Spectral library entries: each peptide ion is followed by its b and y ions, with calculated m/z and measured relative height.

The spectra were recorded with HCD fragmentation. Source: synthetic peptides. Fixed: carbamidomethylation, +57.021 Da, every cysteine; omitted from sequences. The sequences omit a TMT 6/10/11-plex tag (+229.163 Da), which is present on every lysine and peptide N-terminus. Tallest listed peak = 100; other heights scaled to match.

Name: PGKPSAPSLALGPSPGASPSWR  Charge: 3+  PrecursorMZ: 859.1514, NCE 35
175.1190	10	y1
361.1983	2	y2
371.2548	11	b3++
384.2444	2	b2
429.2169	19	y8++
463.2972	12	b5++
472.7329	2	y9++
498.8158	27	b6++
521.2593	2	y10++
545.2831	12	y4
547.3422	6	b7++
590.8582	45	b8++
632.3151	5	y5
647.4002	57	b9++
682.9188	100	b10++
703.3522	5	y6
739.4608	28	b11++
741.5023	13	b3
760.3737	10	y7
767.9715	30	b12++
857.4265	40	y8
860.0139	6	b14++
925.5871	4	b5
944.4584	13	y9
996.6243	12	b6
1041.5112	46	y10
1098.5327	69	y11
1125.1156	1	y21++
1180.7090	4	b8
1201.1676	2	b21++
1211.6167	30	y12
1282.6538	17	y13
1293.7931	4	b9
1364.8302	8	b10
1395.7379	4	y14
1477.9143	4	b11
1482.7699	2	y15
1534.9358	5	b12
1579.8228	8	y16
1650.8599	1	y17
1834.9446	4	y19

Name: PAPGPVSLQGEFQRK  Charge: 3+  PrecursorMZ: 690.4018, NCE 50
327.2230	9	b1
376.2757	43	y1
398.2601	70	b2
404.2556	2	y4++
495.3128	3	b3
532.3768	3	y2
552.3343	100	b4
561.3169	1	y7++
649.3871	3	b5
660.4354	2	y3
661.3749	2	y9++
748.4555	7	b6
807.5038	12	y4
835.4875	7	b7
836.4726	3	y13++
936.5464	1	y5
993.5679	9	y6
1121.6265	6	y7
1234.7106	4	y8
1321.7426	7	y9
1420.8110	3	y10
1517.8638	4	y11
1574.8853	2	y12

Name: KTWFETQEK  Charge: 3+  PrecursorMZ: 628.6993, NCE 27
294.2177	14	b1++
344.7415	19	b2++
376.2757	46	y1
437.7812	69	b3++
505.3183	46	y2
511.3154	54	b4++
575.8367	100	b5++
626.3605	63	b6++
633.3769	32	y3
690.3898	62	b7++
734.4246	47	y4
754.9111	36	b8++
863.4672	81	y5
1010.5356	28	y6
1150.6661	10	b5

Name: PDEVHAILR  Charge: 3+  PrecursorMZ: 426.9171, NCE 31
175.1190	32	y1
288.2030	8	y2
305.1952	40	y5++
354.7294	4	y6++
401.2871	25	y3
404.2136	18	b5++
419.2507	1	y7++
439.7321	8	b6++
442.2499	38	b2
472.3242	94	y4
496.2741	2	b7++
552.8162	1	b8++
571.2925	100	b3
609.3831	35	y5
670.3609	64	b4
708.4515	4	y6
952.5211	5	y8

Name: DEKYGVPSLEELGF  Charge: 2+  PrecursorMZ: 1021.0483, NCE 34
166.0863	8	y1
223.1077	12	y2
336.1918	3	y3
345.1971	16	b1
474.2397	8	b2
624.3555	9	b7++
667.8715	46	b8++
724.4135	27	b9++
788.9348	77	b10++
831.4976	10	b3
853.4561	100	b11++
891.4458	8	y8
909.9981	15	b12++
938.5089	10	b13++
994.5610	11	b4
1051.5824	25	b5
1150.6509	43	b6
1334.7356	3	b8
1447.8197	1	b9
1576.8623	2	b10
1705.9049	2	b11

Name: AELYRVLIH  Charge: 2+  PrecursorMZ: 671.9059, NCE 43
156.0768	100	y1
269.1608	10	y2
301.2073	15	b1
382.2449	2	y3
430.2499	27	b2
431.7528	25	b5++
481.3133	9	y4
537.8291	6	b7++
543.3340	40	b3
594.3711	2	b8++
637.4144	2	y5
706.3973	21	b4
800.4777	3	y6
862.4984	4	b5
913.5618	6	y7
961.5668	5	b6
1042.6044	3	y8
1074.6509	3	b7

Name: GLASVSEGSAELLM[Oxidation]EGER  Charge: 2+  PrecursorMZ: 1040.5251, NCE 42
175.1190	71	y1
287.1917	100	b1
304.1616	7	y2
361.1830	75	y3
400.2757	96	b2
471.3128	76	b3
490.2256	23	y4
558.3448	83	b4
657.4133	37	b5
744.4453	22	b6
873.4879	14	b7
930.5094	10	b8
1017.5414	12	b9
1088.5785	8	b10
1217.6211	18	b11
1330.7052	5	b12
1443.7892	1	b13

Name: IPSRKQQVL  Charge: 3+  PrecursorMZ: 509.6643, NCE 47
132.1019	8	y1
231.1703	20	y2
342.2237	3	b4++
343.2543	100	b1
440.3070	2	b2
520.8527	6	b5++
527.3391	9	b3
584.8820	6	b6++
592.8693	19	y8++
683.4402	8	b4
698.4454	3	b8++
844.5453	2	y5
1184.7313	4	y8

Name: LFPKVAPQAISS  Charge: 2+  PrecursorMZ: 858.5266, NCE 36
193.0819	4	y2
343.2543	31	b1
490.3227	30	b2
557.8730	69	b6++
587.3754	1	b3
606.3995	6	b7++
670.4288	100	b8++
673.3515	1	y7
705.9473	92	b9++
762.4893	29	b10++
806.0054	11	b11++
944.6334	13	b4
1043.7018	18	b5
1114.7389	22	b6
1226.7306	15	y10
1339.8502	4	b8
1373.7991	6	y11
1410.8873	2	b9

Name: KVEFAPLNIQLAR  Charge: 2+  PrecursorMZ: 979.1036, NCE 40
175.1190	78	y1
246.1561	10	y2
359.2401	19	y3
487.2987	10	y4
565.8524	33	b6++
587.4281	100	b1
600.3828	13	y5
622.3943	65	b7++
679.4158	94	b8++
686.4965	17	b2
714.4257	14	y6
735.9579	21	b9++
799.9872	11	b10++
815.5391	59	b3
924.5625	51	y8
962.6075	56	b4
995.5997	30	y9
1033.6447	85	b5
1142.6681	40	y10
1271.7107	33	y11
1357.8243	27	b8
1370.7791	44	y12
1783.0883	14	b12

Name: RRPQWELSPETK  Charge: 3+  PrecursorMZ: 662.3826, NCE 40
271.6898	6	b2++
352.2130	19	y4++
376.2757	47	y1
384.2455	8	b4++
386.2713	12	b1
477.3234	63	y2
541.8065	50	b6++
542.3724	6	b2
598.3485	12	b7++
606.3660	35	y3
641.8645	7	b8++
703.4188	100	y4
754.9122	14	b10++
790.4508	44	y5
800.4382	7	y11++
805.4360	4	b11++
903.5349	21	y6
953.5631	3	b5
1032.5775	7	y7
1082.6057	6	b6
1195.6897	4	b7
1218.6567	5	y8
1443.7681	4	y10
1609.8647	2	b11

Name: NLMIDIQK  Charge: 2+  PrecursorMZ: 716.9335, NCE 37
344.2131	75	b1
376.2757	64	y1
457.2972	65	b2
504.3343	41	y2
588.3377	72	b3
617.4184	65	y3
701.4218	23	b4
732.4453	38	y4
816.4487	100	b5
845.5294	30	y5
929.5328	19	b6
976.5699	26	y6
1057.5913	18	b7
1089.6539	18	y7

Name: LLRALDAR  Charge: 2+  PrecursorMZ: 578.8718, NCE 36
175.1190	11	y1
246.1561	100	y2
343.2543	4	b1
456.2974	6	b6++
491.8160	1	b7++
545.3042	2	y5
612.4395	2	b3
796.5606	2	b5
911.5876	64	b6

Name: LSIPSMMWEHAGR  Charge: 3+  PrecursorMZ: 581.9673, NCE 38
175.1190	25	y1
220.6219	22	y4++
232.1404	11	y2
285.1432	4	y5++
303.1775	28	y3
343.2543	15	b1
378.1828	14	y6++
430.2863	54	b2
440.2365	70	y4
443.7031	8	y7++
509.2233	3	y8++
543.3704	100	b3
569.2791	62	y5
601.2657	5	y10++
640.4232	3	b4
721.3621	2	b10++
727.4551	65	b5
755.3583	73	y6
858.4957	36	b6
886.3988	36	y7
989.5361	18	b7
1017.4393	6	y8
1104.4713	10	y9